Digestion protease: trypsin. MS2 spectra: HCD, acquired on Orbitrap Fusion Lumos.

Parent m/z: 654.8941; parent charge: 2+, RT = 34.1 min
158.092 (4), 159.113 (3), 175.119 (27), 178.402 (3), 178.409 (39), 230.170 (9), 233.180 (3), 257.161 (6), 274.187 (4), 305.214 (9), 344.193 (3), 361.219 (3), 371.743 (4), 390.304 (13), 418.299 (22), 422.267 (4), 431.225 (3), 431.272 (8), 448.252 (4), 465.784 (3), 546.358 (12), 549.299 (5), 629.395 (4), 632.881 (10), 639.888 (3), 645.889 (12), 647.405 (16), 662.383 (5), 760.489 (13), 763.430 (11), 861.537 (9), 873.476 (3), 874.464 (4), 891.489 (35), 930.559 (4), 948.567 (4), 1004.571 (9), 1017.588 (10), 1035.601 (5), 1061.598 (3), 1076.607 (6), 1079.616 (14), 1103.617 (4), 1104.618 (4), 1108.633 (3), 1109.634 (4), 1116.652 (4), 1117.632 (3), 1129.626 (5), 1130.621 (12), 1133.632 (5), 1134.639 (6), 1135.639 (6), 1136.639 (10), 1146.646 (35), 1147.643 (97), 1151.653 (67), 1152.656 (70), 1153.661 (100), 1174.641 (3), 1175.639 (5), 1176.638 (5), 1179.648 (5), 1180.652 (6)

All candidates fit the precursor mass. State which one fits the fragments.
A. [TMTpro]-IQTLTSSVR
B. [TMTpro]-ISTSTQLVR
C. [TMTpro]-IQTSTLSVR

A, sequence [TMTpro]-IQTLTSSVR. For the b and y ions, the match counts are 15 for A, 5 for B and 11 for C.

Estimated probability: 99%
Assignments: 158.092 -> y1-NH3, 175.119 -> y1, 257.161 -> y2-NH3, 274.187 -> y2, 305.214 -> cleaved tag, 344.193 -> y3-NH3, 361.219 -> y3, 390.304 -> a1, 418.299 -> b1, 431.225 -> y4-NH3, 448.252 -> y4, 546.358 -> b2, 549.299 -> y5, 629.395 -> b3-H2O, 645.889 -> p-H2O²⁺, 647.405 -> b3, 662.383 -> y6, 760.489 -> b4, 763.430 -> y7, 861.537 -> b5, 873.476 -> y8-H2O, 874.464 -> y8-NH3, 891.489 -> y8, 930.559 -> b6-H2O, 948.567 -> b6, 1017.588 -> b7-H2O, 1035.601 -> b7, 1116.652 -> b8-H2O